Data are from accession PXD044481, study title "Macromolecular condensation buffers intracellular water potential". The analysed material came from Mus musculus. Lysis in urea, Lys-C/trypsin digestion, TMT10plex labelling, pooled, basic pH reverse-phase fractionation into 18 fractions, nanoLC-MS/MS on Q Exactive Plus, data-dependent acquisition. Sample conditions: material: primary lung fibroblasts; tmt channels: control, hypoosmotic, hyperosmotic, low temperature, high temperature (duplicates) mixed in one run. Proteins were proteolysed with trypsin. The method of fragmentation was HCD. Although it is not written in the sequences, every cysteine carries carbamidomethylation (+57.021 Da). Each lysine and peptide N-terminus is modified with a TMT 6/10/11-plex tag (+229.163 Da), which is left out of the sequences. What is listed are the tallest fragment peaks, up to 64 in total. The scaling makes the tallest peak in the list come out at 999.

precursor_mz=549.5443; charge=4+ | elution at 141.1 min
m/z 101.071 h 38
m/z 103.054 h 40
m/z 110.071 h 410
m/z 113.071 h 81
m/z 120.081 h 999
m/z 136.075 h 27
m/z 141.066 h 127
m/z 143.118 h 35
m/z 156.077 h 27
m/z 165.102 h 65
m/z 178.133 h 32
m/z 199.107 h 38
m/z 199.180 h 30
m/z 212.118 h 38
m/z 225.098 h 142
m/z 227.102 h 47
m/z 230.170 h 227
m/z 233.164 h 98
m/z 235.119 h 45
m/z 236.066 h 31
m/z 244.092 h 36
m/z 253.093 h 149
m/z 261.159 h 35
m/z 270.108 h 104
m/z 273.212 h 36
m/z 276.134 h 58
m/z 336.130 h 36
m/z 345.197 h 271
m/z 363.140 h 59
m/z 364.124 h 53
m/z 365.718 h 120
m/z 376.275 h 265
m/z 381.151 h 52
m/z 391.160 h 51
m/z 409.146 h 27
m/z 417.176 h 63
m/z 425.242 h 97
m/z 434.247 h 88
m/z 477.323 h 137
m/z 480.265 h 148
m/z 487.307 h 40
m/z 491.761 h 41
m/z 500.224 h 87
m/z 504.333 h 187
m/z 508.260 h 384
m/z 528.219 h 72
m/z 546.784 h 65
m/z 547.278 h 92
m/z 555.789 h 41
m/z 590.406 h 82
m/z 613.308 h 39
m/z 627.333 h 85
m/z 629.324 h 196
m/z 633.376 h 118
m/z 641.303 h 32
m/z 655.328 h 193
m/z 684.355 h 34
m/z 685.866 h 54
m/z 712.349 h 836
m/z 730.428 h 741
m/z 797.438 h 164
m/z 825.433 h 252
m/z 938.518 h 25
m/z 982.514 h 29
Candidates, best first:
* DYFGLLFQDHPEQK	very high, 99%
Modified residues: only the fixed ones; Elemental formula: C97[13C]8H153N21[15N]2O28; Share of listed intensity explained: 85%; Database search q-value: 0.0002; Neutral mass: 2194.148 Da
Marked peaks:
120.081: immonium F
712.349: b4
730.428: y4
110.071: immonium H
508.260: b2
345.197: b1
376.275: y1
825.433: b5
230.170: cleaved tag
629.324: y8^2+
655.328: b3
504.333: y2
797.438: a5
253.093: internal DH
480.265: a2
225.098: internal DH-CO
365.718: y4^2+
633.376: y3
233.164: internal LF-CO
425.242: y5-H2O^2+
547.278: y7-NH3^2+
434.247: y5^2+
627.333: a3
528.219: internal FQDH
546.784: y7-H2O^2+
276.134: internal FQ
685.866: y9^2+
381.151: internal QDH
391.160: internal FQD
227.102: internal PE
235.119: internal HP
555.789: y7^2+
491.761: y6^2+
487.307: y2-NH3
199.107: internal PE-CO
101.071: immonium Q
244.092: internal QD
261.159: internal LF
684.355: a4
982.514: y6
136.075: immonium Y
938.518: b6